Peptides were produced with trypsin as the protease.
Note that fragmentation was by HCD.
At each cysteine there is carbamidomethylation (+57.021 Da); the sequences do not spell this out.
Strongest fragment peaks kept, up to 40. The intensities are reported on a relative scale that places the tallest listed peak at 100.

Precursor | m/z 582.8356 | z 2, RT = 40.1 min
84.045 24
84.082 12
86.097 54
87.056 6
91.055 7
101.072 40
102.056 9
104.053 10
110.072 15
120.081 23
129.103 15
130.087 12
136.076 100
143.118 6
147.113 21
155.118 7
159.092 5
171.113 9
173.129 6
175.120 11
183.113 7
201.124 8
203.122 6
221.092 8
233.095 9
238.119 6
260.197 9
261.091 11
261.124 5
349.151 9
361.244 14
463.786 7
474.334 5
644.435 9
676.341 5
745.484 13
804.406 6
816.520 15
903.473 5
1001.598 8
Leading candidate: YGQATGLITLK
Certainty: almost certain, 99%
Modifications: none; Molecular formula: C53H89N13O16; Calculated mass: 1163.6550 Da; Precursor mass error: +1.4 ppm; Bonds covered: 9 of 10; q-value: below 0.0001; Neutral mass: 1163.657 Da; Order not shown by the fragments: G6-L7
Identified fragments: imm Q-NH3 84.045; imm K-NH3 84.082; imm L/I 86.097; imm Q 101.072; y1-H2O 129.103; y1-NH3 130.087; imm Y 136.076; int GL-CO 143.118; y1 147.113; int GL 171.113; b2 221.092; y2 260.197; b3 349.151; y3 361.244; y9-H2O 2+ 463.786; y4 474.334; y6 644.435; y7 745.484; y8 816.520; y10 1001.598